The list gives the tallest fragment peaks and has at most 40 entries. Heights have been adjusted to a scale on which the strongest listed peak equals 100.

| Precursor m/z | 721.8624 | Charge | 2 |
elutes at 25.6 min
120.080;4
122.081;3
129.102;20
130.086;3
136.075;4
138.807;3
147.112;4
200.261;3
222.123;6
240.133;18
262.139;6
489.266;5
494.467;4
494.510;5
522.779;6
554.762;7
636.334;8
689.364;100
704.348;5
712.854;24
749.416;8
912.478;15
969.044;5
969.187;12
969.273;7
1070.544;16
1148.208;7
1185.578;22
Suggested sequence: EKDGTYIFNLDK
Certainty: 0.99
Competing matches: -
Matched intensity: 48%; Taxon: Spironucleus salmonicida; Observed mass: 1441.710 Da
Fragment assignments:
120.080;4 immonium F
122.081;3 ?
129.102;20 y1-H2O
130.086;3 y1-NH3
136.075;4 immonium Y
138.807;3 ?
147.112;4 y1
200.261;3 ?
222.123;6 ?
240.133;18 b2-H2O
262.139;6 y2
489.266;5 y4
494.467;4 ?
494.510;5 ?
522.779;6 ?
554.762;7 ?
636.334;8 y5
689.364;100 ?
704.348;5 ?
712.854;24 precursor-H2O²⁺
749.416;8 y6
912.478;15 y7
969.044;5 ?
969.187;12 ?
969.273;7 ?
1070.544;16 y9
1148.208;7 ?
1185.578;22 y10

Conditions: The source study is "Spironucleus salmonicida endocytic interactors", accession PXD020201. The sample analysed here came from Spironucleus salmonicida. Protease: trypsin. The measurements were made on Orbitrap Fusion Lumos.